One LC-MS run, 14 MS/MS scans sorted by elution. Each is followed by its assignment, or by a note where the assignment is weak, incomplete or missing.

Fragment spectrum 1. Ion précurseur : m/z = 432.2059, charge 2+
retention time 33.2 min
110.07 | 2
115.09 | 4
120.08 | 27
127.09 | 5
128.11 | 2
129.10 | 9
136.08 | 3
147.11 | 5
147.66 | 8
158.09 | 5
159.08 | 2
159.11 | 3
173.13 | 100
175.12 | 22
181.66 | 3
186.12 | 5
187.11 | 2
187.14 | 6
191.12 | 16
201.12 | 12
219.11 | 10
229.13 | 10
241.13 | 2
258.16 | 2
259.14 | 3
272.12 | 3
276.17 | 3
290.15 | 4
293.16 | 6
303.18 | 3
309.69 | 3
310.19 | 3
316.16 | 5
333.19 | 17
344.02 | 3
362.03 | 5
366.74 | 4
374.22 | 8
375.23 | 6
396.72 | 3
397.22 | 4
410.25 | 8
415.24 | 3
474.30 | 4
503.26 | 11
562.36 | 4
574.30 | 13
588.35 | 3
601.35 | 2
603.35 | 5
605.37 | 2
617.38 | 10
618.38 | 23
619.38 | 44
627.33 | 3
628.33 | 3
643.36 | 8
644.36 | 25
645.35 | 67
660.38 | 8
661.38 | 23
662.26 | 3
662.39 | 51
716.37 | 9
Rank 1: unassigned
Part of the spectrum fits: FAAAEAAGR/2 at m/z 432.22, with y1 175.12, b2 219.11, b3 290.15, y3 303.18, y4 374.22, y5 503.26, y6 574.30, y8 716.37

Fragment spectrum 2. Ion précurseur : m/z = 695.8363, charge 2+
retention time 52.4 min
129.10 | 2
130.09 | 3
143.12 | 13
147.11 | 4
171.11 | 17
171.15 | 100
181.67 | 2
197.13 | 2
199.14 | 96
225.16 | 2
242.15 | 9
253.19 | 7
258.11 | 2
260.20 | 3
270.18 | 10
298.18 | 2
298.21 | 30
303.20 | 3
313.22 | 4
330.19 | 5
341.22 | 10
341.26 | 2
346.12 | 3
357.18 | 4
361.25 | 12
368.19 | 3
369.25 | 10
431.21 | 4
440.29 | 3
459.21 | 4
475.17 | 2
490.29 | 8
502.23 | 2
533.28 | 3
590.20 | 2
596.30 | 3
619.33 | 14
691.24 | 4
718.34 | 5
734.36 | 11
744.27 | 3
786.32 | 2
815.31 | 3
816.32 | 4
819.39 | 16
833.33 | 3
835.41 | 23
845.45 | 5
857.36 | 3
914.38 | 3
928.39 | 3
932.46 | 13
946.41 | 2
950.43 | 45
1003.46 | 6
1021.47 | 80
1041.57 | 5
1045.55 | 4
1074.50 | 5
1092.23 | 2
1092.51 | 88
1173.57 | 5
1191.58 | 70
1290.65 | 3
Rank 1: AGGC[+57.0215]LITGNEDGVK
Match probability: 90%
Theoretical neutral mass: 1389.6558 Da
Matched intensity: 7%
Bond coverage: 6 of 13
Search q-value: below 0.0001
Source protein: Conserved protein (Rv0925c, I6Y946)
Location: 136-149
Peak assignments:
| m/z | ion |
|---|---|
| 819.39 | y8 |
| 932.46 | y9 |
| 718.34 | y7 |
| 431.21 | a5 |
| 459.21 | b5 |
| 1045.55 | y10 |
| 147.11 | y1 |
| 346.12 | b4 |
| 130.09 | y1-NH3 |
| 303.20 | y3 |
| 129.10 | y1-H2O |

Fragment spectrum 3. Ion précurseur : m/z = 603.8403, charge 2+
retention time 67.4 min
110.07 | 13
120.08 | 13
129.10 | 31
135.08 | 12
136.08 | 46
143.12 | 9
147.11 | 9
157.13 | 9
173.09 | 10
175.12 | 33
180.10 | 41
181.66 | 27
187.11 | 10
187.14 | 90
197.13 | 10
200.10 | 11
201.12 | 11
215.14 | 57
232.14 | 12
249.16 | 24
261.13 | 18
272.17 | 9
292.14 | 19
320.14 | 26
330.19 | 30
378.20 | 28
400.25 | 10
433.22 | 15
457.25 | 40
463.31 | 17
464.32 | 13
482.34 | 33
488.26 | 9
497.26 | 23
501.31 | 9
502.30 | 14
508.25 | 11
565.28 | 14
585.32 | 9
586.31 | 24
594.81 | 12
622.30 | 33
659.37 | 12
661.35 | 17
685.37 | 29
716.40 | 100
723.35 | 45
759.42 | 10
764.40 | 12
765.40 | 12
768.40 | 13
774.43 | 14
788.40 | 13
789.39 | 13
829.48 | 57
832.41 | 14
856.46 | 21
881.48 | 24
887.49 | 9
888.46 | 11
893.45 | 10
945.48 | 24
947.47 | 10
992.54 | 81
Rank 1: TLYLGGTTGPVK
Match probability: 99%
Theoretical neutral mass: 1205.6656 Da
Matched intensity: 41%
Bond coverage: 7 of 11
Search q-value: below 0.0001
Source protein: Uncharacterized MFS-type transporter EfpA (efpA, P9WJY5)
Location: 462-473
Peak assignments:
| m/z | ion |
|---|---|
| 716.40 | y8 |
| 187.14 | a2 |
| 992.54 | y10 |
| 829.48 | y9 |
| 215.14 | b2 |
| 136.08 | Imm-Y |
| 129.10 | y1-H2O |
| 330.19 | y7++ |
| 378.20 | b3 |
| 659.37 | y7 |
| 197.13 | b2-H2O |
| 400.25 | y4 |
| 147.11 | y1 |
| 501.31 | y5 |
| 488.26 | y10-NH3++ |
| 585.32 | y6-NH3 |

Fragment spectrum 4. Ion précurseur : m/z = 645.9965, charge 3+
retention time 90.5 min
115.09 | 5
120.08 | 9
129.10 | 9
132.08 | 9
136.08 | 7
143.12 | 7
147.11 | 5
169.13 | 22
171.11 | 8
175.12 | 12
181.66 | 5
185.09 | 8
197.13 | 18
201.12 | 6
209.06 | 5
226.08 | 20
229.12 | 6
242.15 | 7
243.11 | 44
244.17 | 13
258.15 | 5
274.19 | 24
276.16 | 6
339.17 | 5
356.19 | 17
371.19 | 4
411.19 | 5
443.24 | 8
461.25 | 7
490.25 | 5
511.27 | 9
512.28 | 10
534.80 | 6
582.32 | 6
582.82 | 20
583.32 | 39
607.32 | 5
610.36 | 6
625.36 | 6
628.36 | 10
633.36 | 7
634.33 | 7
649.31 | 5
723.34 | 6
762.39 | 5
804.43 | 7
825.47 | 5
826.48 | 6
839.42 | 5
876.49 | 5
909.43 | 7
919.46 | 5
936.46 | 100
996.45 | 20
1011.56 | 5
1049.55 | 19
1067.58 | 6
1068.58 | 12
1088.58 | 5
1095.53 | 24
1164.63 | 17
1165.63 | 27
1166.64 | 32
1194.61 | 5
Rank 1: TTEPGYLSPSVAVATSMPK
Match probability: 60%
Peak assignments:
| m/z | ion |
|---|---|
| 244.17 | y2 |
| 129.10 | y1-H2O |
| 185.09 | b2-H2O |
| 804.43 | y8 |
| 136.08 | Imm-Y |
| 634.33 | y6 |
| 147.11 | y1 |
| 411.19 | b4-H2O |
Likely interfering peptide: NQLPTMFADVR/2 at m/z 646.33, with y1 175.12, b2 243.11, y2 274.19, b3 356.19, y5 607.32, y8 936.46, y9 1049.55

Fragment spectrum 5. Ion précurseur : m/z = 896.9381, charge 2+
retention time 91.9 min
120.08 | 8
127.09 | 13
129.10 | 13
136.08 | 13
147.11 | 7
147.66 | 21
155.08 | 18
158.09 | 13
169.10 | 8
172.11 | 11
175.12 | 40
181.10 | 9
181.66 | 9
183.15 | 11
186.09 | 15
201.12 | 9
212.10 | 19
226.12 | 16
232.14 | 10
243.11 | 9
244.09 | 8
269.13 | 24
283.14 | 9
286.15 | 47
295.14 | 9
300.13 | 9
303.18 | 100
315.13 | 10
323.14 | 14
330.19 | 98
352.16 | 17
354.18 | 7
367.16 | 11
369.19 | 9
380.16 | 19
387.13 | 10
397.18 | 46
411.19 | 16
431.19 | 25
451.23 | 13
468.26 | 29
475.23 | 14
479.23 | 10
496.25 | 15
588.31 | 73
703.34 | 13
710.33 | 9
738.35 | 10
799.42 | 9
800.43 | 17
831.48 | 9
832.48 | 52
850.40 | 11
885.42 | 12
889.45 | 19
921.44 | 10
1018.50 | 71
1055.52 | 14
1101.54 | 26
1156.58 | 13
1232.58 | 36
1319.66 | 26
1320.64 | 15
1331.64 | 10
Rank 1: not identified

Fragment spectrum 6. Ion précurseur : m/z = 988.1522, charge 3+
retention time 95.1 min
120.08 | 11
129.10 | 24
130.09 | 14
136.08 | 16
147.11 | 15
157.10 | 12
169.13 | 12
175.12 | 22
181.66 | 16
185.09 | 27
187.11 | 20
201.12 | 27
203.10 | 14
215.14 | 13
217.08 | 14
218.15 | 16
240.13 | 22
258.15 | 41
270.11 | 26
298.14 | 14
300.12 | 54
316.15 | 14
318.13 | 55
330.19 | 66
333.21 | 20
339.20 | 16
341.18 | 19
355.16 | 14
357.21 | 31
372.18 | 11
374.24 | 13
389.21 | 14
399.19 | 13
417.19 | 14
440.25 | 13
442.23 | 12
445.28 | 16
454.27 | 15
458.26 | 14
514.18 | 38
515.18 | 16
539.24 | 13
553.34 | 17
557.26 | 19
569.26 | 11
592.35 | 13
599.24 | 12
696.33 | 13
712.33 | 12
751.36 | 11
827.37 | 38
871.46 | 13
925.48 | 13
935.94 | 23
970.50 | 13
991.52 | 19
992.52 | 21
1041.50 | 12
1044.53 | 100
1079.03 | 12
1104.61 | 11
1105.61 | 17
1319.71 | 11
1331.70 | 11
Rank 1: none found
Part of the spectrum fits: GTVPGDEDVLGDGVAFAGVAK/2 at m/z 987.49, with y1 147.11, y2 218.15, b3 258.15, y4 374.24, y6 592.35, y11 991.52, y12 1104.61

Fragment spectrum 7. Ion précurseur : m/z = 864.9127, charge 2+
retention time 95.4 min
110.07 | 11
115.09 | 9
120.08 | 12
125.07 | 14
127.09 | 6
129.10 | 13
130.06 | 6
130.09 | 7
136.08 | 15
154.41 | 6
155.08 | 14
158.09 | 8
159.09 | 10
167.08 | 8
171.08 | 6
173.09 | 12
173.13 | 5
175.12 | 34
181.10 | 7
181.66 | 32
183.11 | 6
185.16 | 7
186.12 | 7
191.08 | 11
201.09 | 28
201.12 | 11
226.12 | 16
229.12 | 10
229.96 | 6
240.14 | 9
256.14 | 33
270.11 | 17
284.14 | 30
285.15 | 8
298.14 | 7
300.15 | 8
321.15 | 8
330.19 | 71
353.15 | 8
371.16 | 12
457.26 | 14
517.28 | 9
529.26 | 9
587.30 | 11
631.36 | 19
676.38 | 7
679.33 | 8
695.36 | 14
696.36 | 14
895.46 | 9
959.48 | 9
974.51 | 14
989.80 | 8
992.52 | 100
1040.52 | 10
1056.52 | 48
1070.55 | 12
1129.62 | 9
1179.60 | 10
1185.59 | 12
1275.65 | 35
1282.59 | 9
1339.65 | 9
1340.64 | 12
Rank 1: unidentified

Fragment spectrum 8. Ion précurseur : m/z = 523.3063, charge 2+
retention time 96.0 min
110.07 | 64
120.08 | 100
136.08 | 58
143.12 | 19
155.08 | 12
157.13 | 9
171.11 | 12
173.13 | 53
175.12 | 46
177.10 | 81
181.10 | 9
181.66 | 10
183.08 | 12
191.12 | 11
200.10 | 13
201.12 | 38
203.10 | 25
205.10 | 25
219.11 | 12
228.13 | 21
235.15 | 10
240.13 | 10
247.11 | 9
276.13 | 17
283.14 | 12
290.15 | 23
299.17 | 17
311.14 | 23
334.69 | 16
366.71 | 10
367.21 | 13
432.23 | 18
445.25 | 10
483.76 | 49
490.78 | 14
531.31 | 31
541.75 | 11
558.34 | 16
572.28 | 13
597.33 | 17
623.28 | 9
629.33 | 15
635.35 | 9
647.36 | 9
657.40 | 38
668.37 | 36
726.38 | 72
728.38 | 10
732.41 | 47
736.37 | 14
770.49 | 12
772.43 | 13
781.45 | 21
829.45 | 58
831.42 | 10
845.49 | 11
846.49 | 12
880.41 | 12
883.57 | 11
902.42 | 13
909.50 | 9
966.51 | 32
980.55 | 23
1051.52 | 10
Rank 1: TVLPLEFAR
Match probability: 98%
Theoretical neutral mass: 1044.5968 Da
Matched intensity: 22%
Bond coverage: 4 of 8
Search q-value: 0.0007
Source protein: Iron-sulfur cluster assembly SufBD family protein Rv1461 (Rv1461, P9WFP7)
Location: 379-387
Peak assignments:
| m/z | ion |
|---|---|
| 120.08 | Imm-F |
| 173.13 | a2 |
| 732.41 | y6 |
| 175.12 | y1 |
| 201.12 | b2 |
| 846.49 | y7 isotope |
| 845.49 | y7 |
| 366.71 | y6++ |
| 635.35 | y5 |
Likely interfering peptide: QAQYVAQLHVWAR/3 at m/z 523.95, with b2 200.10, y3 432.23, y4 531.31, y5 668.37, y6 781.45, y7 909.50, y8 980.55

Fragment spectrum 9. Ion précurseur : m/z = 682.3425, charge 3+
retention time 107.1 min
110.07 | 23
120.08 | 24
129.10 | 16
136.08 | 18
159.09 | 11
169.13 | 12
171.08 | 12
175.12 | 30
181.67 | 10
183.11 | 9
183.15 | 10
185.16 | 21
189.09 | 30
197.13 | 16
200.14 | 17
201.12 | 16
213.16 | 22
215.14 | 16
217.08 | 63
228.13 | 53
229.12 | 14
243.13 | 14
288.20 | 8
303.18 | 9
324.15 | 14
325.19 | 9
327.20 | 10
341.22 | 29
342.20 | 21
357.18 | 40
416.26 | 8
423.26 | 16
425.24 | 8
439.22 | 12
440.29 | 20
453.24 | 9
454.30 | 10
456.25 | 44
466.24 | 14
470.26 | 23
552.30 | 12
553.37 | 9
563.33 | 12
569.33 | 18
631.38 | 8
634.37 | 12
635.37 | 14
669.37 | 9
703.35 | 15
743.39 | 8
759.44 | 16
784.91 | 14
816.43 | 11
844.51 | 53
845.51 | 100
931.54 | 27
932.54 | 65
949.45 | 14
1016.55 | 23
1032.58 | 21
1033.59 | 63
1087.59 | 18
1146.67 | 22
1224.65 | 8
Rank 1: WHDPWVHASLLAQNNTR
Match probability: 90%
Theoretical neutral mass: 2044.0027 Da
Matched intensity: 11%
Bond coverage: 7 of 16
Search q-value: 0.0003
Source protein: MPT51/MPB51 antigen (mpt51, P9WQN7)
Location: 209-225
Peak assignments:
| m/z | ion |
|---|---|
| 175.12 | y1 |
| 110.07 | Imm-H |
| 1016.55 | y9 |
| 1087.59 | y10 |
| 703.35 | y6 |
| 324.15 | b2 |
| 159.09 | Imm-W |
| 816.43 | y7 |
| 1224.65 | y11 |

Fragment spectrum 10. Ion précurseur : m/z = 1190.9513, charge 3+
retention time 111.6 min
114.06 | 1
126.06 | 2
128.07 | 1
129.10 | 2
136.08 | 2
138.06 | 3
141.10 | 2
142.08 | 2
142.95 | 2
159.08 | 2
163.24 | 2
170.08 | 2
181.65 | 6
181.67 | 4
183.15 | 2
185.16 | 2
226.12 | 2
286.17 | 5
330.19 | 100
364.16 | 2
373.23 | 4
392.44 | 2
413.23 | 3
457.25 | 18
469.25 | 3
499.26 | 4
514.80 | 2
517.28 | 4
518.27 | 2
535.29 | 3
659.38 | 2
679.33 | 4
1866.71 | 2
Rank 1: none found

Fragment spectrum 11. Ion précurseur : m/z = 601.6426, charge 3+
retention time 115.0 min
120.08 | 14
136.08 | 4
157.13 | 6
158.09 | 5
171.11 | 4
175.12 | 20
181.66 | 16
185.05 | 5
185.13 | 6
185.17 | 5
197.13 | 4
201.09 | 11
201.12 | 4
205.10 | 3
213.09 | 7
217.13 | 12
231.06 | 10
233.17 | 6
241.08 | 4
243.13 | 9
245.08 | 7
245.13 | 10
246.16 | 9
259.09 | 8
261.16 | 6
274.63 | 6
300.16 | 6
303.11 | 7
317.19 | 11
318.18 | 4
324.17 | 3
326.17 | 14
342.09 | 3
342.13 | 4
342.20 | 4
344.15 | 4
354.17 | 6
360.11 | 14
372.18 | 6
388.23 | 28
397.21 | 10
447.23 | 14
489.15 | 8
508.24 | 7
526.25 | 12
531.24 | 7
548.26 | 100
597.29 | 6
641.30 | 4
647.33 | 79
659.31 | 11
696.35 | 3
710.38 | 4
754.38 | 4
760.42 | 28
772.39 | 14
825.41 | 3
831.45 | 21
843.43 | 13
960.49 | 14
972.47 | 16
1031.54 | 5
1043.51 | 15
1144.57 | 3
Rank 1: FGIEPDLAEALVC[+57.0215]AAAR
Match probability: 99%
Theoretical neutral mass: 1801.9033 Da
Matched intensity: 77%
Bond coverage: 14 of 16
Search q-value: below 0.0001
Source protein: Conserved protein (Rv3040c, O53287)
Location: 86-102
Peak assignments:
| m/z | ion |
|---|---|
| 548.26 | y5 |
| 647.33 | y6 |
| 388.23 | y4 |
| 760.42 | y7 |
| 831.45 | y8 |
| 175.12 | y1 |
| 972.47 | b9 |
| 1043.51 | b10 |
| 447.23 | b4 |
| 772.39 | b7 |
| 960.49 | y9 |
| 120.08 | Imm-F |
| 326.17 | int PDL |
| 843.43 | b8 |
| 526.25 | int PDLAE |
| 659.31 | b6 |
| 317.19 | y3 |
| 201.09 | int AE |
| 397.21 | int GIEP |
| 246.16 | y2 |
| 243.13 | int IE |
| 213.09 | int PD |
| 303.11 | int C[+57.0215]AA |
| 531.24 | y5-NH3 |
| 157.13 | int LA-CO |
| 274.63 | y5++ |
| 597.29 | int PDLAEA |
| 300.16 | int GIE |
| 185.13 | int LA |
| 1031.54 | y10 |
| 158.09 | y1-NH3 |
| 641.30 | b6-H2O |
| 754.38 | b7-H2O |
| 342.13 | int EPD |
| 318.18 | b3 |
| 171.11 | int GI |
| 825.41 | b8-H2O |
| 205.10 | b2 |
| 324.17 | y6++ |

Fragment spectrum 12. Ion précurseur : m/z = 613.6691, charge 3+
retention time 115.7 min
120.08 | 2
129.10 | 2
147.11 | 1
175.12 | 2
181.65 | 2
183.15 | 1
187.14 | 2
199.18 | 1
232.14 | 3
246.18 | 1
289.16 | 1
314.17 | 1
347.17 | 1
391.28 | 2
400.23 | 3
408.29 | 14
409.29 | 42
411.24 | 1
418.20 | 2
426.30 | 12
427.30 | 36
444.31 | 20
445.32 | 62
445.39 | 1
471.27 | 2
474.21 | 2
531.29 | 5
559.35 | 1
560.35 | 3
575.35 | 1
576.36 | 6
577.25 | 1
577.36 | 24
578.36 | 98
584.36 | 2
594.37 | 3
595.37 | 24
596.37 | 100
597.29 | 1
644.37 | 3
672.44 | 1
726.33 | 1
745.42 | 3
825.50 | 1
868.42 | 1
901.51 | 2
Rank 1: GPVDEDLVLGVTLIADGR
Match probability: 90%
Theoretical neutral mass: 1837.9785 Da
Matched intensity: 5%
Bond coverage: 9 of 17
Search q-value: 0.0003
Source protein: Carboxylesterase/lipase Culp6 (cut6, O53581)
Location: 193-210
Peak assignments:
| m/z | ion |
|---|---|
| 531.29 | y5 |
| 232.14 | y2 |
| 745.42 | y7 |
| 644.37 | y6 |
| 418.20 | y4 |
| 901.51 | y9 |
| 175.12 | y1 |
| 726.33 | b7 |
| 314.17 | y6-NH3++ |
| 347.17 | y3 |

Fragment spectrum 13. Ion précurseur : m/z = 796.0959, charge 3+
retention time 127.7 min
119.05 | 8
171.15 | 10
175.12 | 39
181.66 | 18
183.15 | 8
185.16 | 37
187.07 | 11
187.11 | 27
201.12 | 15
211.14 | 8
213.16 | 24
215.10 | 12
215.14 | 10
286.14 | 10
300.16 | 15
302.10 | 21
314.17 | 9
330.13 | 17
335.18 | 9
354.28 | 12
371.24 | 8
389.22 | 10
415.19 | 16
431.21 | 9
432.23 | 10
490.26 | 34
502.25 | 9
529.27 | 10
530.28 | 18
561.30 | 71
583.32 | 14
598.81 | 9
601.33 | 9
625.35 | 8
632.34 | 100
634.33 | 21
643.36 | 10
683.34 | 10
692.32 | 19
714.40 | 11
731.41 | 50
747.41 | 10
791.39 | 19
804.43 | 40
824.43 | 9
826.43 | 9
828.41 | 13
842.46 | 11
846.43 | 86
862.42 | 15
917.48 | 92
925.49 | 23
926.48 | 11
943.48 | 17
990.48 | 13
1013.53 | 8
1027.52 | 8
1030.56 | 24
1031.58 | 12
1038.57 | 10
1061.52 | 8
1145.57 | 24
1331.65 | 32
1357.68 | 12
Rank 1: VVDPSANPYLASAAILGLALDGMK
Match probability: 90%
Theoretical neutral mass: 2385.2614 Da
Matched intensity: 8%
Bond coverage: 6 of 23
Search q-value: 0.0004
Source protein: Probable glutamine synthetase GlnA3 (Glutamine synthase) (GS-I) (glnA3, O07752)
Location: 340-363
Peak assignments:
| m/z | ion |
|---|---|
| 804.43 | y8 |
| 634.33 | y6 |
| 683.34 | b7 |
| 171.15 | a2 |
| 747.41 | y7 |
| 335.18 | y3 |
| 314.17 | b3 |
Likely interfering peptide: VITTDLAQTLGEDLADVAATVDR/3 at m/z 796.42, with y1 175.12, b2 213.16, y3 389.22, y4 490.26, b5 530.28, y5 561.30, y6 632.34, b6 643.36, y7 731.41, b8 842.46, y8 846.43, y9 917.48, y10 1030.56, y13 1331.65, b13 1357.68

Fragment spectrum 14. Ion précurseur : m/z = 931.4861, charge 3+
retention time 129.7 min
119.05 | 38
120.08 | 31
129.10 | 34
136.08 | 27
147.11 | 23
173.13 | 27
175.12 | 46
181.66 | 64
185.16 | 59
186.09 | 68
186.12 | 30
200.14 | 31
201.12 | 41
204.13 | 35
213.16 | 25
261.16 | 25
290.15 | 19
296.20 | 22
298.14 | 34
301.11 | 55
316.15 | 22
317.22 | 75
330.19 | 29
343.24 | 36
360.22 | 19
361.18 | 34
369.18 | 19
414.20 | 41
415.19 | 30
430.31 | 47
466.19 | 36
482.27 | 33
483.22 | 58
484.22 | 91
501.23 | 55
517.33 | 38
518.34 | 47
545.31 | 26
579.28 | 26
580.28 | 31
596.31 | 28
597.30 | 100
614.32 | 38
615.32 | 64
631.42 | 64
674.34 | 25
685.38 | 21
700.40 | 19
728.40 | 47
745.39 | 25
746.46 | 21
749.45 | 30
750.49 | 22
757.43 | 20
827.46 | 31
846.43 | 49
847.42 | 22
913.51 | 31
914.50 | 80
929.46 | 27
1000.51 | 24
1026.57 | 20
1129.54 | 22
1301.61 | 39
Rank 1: VLLTAVGLGLFTELGDEAM[+15.9949]TAEAIADR
Match probability: 90%
Theoretical neutral mass: 2791.4314 Da
Matched intensity: 17%
Bond coverage: 8 of 26
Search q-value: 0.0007
Source protein: Probable methyltransferase/methylase (Rv0567, O53764)
Location: 20-46
Peak assignments:
| m/z | ion |
|---|---|
| 185.16 | a2 |
| 846.43 | y8 |
| 175.12 | y1 |
| 361.18 | y3 |
| 120.08 | Imm-F |
| 929.46 | y9-CH4SO |
| 545.31 | y5 |
| 213.16 | b2 |
| 674.34 | y6 |
| 745.39 | y7 |
| 1000.51 | y10-CH4SO |
| 1129.54 | y11-CH4SO |
| 290.15 | y2 |

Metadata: Sampled organism(s): Mycobacterium tuberculosis H37Rv. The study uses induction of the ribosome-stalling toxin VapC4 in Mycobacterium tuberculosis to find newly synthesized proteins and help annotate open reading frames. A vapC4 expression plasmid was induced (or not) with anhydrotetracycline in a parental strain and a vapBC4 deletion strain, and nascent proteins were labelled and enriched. Proteolysis: trypsin. Acquisition was done on Orbitrap Eclipse.